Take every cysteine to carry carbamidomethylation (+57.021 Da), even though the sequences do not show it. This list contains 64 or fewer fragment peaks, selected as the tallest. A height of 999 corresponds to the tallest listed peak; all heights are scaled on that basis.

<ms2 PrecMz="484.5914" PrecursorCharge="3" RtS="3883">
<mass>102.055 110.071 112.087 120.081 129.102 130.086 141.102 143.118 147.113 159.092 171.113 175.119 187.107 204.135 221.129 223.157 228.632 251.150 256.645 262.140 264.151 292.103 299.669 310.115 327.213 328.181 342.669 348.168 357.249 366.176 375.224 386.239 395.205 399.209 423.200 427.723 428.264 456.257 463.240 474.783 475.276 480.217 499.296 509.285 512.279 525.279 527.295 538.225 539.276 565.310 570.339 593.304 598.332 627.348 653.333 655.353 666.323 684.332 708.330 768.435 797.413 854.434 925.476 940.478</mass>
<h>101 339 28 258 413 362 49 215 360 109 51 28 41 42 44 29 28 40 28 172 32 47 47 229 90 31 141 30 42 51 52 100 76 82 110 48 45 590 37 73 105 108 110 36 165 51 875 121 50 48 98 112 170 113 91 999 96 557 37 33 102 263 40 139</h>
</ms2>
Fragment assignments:
m/z 147.113: y1 +K
m/z 262.140: y2 +D
m/z 375.224: y3 +I
m/z 512.279: y4 +H
m/z 256.645: y4^2
m/z 684.332: y6 +GD
m/z 342.669: y6^2
m/z 797.413: y7 +L
m/z 399.209: y7^2
m/z 854.434: y8 +G
m/z 427.723: y8^2
m/z 925.476: y9 +A
m/z 463.240: y9^2
m/z 327.213: b3 +RVA
m/z 456.257: b4 +E
m/z 228.632: b4^2
m/z 527.295: b5 +A
m/z 264.151: b5^2
m/z 598.332: b6 +A
m/z 299.669: b6^2
m/z 655.353: b7 +G
m/z 328.181: b7^2
m/z 768.435: b8 +L
m/z 940.478: b10 +GD
m/z 539.276: b11^2 +H
m/z 653.333: b13^2 +ID
m/z 129.102: y1-18
m/z 130.086: y1-17
m/z 666.323: y6-18
m/z 120.081: b2-17^2
m/z 509.285: b5-18
m/z 428.264: a4
m/z 499.296: a5
m/z 570.339: a6
m/z 143.118: int. VA-28
m/z 171.113: int. VA
m/z 223.157: int. HI-28
m/z 251.150: int. HI
m/z 310.115: int. GDH
m/z 366.176: int. DHI
m/z 423.200: int. LGDH
m/z 102.055: imm(E)
m/z 110.071: imm(H)
m/z 112.087: imm(R-17)
Proposed peptides:
1) RVAEAAGLGDHIDK | 0.99
Mods: none | Formula: C61H102N20O21 | Theoretical neutral mass: 1450.7528 Da | Mass error: -0.3 ppm | Cleavages seen: 10 of 13 | Protein: Nascent polypeptide-associated complex subunit alpha (icd-2, Q86S66) | Protein's organism: Caenorhabditis elegans | Residues whose order the peaks leave open: R1-A3, G9-D10

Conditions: Source species: Caenorhabditis elegans. The study asks how C. elegans encodes a learned salt concentration, and seeks neuronal targets of the kinase PKC-1. Neuron-specific proteins were biotinylated by pan-neuronal TurboID and enriched with streptavidin. Total and phosphopeptide profiles were then compared between pkc-1 loss-of-function mutants and worms expressing gain-of-function pkc-1 pan-neuronally, in triplicate. Young adult worms sonicated in PTS buffer; biotinylated proteins enriched on streptavidin agarose; reduced, alkylated, trypsin digested, detergent removed, C18 desalted. Experimental condition: material: whole animals, neuronal proteins labelled by TurboID; genotype: pan-neuronal pkc-1(A160E) gain of function; pan-neuronal TurboID; time: young adult; extract: streptavidin-enriched proteins, total peptides. The protease here was trypsin. Mass spectrometer: Q Exactive HF. Fragmentation method: HCD.